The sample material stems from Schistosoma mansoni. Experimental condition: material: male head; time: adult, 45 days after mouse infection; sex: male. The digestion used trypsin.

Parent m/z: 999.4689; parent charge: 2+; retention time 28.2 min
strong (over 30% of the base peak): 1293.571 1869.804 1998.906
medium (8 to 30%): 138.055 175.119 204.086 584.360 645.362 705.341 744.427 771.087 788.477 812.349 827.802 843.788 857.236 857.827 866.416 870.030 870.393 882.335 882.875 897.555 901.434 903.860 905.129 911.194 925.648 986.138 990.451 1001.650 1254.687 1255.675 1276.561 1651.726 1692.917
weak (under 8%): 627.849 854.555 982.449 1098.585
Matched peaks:
705.341	y7
1293.571	b11
1651.726	b15
1276.561	b11-NH3
990.451	precursor-H2O^2
Best hit: [-17.0265]-QRPREEQAEADGTAEAEK (weak, 60%)
Measured neutral mass: 1996.923 Da